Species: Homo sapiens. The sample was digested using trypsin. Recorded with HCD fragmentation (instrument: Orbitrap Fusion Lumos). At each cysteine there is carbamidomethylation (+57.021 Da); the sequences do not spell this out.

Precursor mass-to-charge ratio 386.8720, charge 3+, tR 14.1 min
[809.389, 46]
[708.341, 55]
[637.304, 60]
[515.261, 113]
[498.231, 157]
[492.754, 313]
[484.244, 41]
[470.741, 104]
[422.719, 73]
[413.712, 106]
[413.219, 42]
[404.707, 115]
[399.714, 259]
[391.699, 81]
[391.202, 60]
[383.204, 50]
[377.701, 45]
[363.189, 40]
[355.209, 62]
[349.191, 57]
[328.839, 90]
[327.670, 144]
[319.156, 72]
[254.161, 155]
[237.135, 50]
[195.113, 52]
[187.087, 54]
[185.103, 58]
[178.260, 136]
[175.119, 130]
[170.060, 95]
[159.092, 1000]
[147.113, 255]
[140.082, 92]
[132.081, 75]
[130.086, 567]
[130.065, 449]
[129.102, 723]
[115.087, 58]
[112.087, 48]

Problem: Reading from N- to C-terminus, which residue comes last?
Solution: Lysine, written K.

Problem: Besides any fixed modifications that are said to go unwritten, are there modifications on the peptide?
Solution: No, none to report.

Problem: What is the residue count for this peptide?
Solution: Its length is 9 residues.

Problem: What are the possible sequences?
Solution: PREDRATWK [very high]

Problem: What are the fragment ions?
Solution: imm. R-NH3 = 112.087, y1-H2O = 129.102, y1-NH3 = 130.086, y1 = 147.113, imm. W = 159.092, b2-NH3 = 237.135, b2 = 254.161, b5-NH3++ = 319.156, b5++ = 327.670, a3 = 355.209, b6++ = 363.189, b3 = 383.204, b7-H2O++ = 404.707, b7++ = 413.712, b4 = 498.231, b5-NH3 = 637.304, b6-NH3 = 708.341, b7-NH3 = 809.389